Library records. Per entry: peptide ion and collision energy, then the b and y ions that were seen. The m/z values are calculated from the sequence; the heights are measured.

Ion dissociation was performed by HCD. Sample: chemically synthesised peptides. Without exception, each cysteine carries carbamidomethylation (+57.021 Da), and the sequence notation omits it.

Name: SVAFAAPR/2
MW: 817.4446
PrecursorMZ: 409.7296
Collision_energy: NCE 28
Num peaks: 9
175.119 20 y1
187.108 380 b2
258.145 130 b3
272.172 40 y2
281.161 30 y5^2
343.209 100 y3
414.246 390 y4
561.314 350 y5
632.352 999 y6

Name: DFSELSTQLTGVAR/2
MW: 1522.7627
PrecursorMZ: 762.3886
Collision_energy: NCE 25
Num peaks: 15
175.119 280 y1
246.156 280 y2
263.103 200 b2
350.135 190 b3
402.246 260 y4
479.177 280 b4
503.294 380 y5
592.261 170 b5
616.378 290 y6
631.341 110 y12^2
679.293 80 b6
845.484 360 y8
932.516 999 y9
1021.484 100 b9
1045.600 350 y10

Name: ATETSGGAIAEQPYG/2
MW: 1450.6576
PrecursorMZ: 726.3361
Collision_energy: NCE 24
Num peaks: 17
173.092 40 b2
239.103 110 y2
302.135 20 b3
336.155 999 y3
403.182 30 b4
464.214 100 y4
547.236 20 b6
593.257 30 y5
604.257 20 b7
664.294 110 y6
675.294 160 b8
777.378 60 y7
788.378 190 b9
859.416 80 b10
962.458 20 y10
988.458 80 b11
1116.517 270 b12

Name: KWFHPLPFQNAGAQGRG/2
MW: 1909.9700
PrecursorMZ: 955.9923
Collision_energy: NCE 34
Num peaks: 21
289.162 30 y3
315.182 150 b2
417.220 40 y4
462.250 100 b3
488.258 20 y5
545.279 80 y6
551.773 110 y11^2
599.309 460 b4
608.315 30 y12^2
616.316 90 y7
656.841 30 y13^2
696.362 20 b5
725.371 120 y14^2
730.359 100 y8
809.446 90 b6
858.418 80 y9
1005.486 50 y10
1102.539 669 y11
1215.623 120 y12
1312.676 999 y13
1449.735 40 y14

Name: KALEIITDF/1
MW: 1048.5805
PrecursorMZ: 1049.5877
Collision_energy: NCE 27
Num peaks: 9
281.113 20 y2
313.223 100 b3
382.161 40 y3
442.266 260 b4
555.350 889 b5
608.329 30 y5
668.434 999 b6
769.482 380 b7
884.509 589 b8

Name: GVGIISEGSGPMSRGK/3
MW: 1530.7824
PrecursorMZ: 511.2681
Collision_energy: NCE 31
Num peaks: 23
147.113 220 y1
157.097 370 b2
204.134 30 y2
214.119 260 b3
327.203 110 b4
338.184 20 y6^2
360.235 20 y3
366.695 30 y7^2
438.721 210 y9^2
447.267 110 y4
503.243 170 y10^2
546.759 799 y11^2
603.301 989 y12^2
659.843 80 y13^2
675.361 220 y6
688.354 999 y14^2
732.382 240 y7
819.414 120 y8
876.436 430 y9
954.489 130 b11
1005.478 160 y10
1092.510 300 y11
1205.594 70 y12